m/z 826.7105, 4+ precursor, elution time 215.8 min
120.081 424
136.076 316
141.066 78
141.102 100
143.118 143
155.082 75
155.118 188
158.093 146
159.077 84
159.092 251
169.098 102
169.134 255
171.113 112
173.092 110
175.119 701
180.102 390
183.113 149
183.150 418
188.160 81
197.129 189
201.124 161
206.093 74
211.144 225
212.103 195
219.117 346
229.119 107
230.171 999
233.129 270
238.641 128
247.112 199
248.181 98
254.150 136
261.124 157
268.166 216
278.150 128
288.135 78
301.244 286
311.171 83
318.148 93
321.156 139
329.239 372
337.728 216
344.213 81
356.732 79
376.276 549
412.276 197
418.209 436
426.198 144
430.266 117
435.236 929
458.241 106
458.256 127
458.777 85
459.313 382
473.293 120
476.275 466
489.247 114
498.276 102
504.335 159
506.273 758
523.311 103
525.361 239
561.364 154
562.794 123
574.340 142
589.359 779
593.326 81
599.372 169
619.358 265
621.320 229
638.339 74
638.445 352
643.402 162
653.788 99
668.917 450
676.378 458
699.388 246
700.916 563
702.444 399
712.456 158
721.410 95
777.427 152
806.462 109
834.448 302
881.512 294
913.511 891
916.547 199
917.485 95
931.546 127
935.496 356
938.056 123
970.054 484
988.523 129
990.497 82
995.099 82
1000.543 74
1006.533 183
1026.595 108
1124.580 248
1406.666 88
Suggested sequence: (tmt)-VM(ox)LIPEK(tmt)DPNVDLIM(ox)VATGTGIAPYR
Match confidence: 0.99
PTMs: a TMT 6/10/11-plex tag on the N-terminus, oxidation on M2, a TMT 6/10/11-plex tag on K7 and oxidation on M15 | Molecular formula: C142[13C]8H249N33[15N]2O43S2 | Calculated monoisotopic mass: 3302.8024 Da | Explained intensity: 67% | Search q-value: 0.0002
Fragment matches: [(136.076, "imm(Y)"), (141.066, "int TG-18"), (141.102, "int AP-28"), (143.118, "int VA-28"), (155.082, "int AT-18"), (158.093, "y1-17"), (159.077, "int TG"), (169.098, "int AP"), (171.113, "int VA"), (173.092, "int AT"), (175.119, "y1"), (183.150, "int IP-28"), (201.124, "int DL-28"), (211.144, "int IP"), (212.103, "int PN"), (219.117, "int M(ox)V-28"), (229.119, "int DL"), (230.171, "tag ion"), (233.129, "int PY-28"), (247.112, "int M(ox)V"), (261.124, "int PY"), (301.244, "a1"), (311.171, "int PNV"), (318.148, "int M(ox)VA"), (321.156, "y2-17"), (329.239, "b1"), (412.276, "b2-64"), (418.209, "y3-17"), (426.198, "int DPNV"), (435.236, "y3"), (473.293, "int K(tmt)D"), (476.275, "b2"), (489.247, "y4-17"), (506.273, "y4"), (525.361, "b3-64"), (561.364, "a3"), (589.359, "b3"), (619.358, "y5"), (638.445, "b4-64"), (643.402, "b7^2"), (676.378, "y6"), (699.388, "int PEK(tmt)D"), (700.916, "b8^2"), (702.444, "b4"), (777.427, "y7"), (806.462, "b10^2"), (834.448, "y8"), (913.511, "b12^2"), (917.485, "y9-18"), (935.496, "y9"), (970.054, "b13^2"), (988.523, "y10-18"), (1006.533, "y10"), (1026.595, "b14^2")]

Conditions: The analysed material came from Emiliania huxleyi. Cells sonicated in SDS buffer, FASP/on-filter tryptic digest, TMT labelling, C18 desalting; nanoLC (EASY-nLC 1000, C18, 4 h gradient) on Q Exactive HF. The protease here was trypsin. Mass spectrometer Q Exactive HF, fragmentation HCD.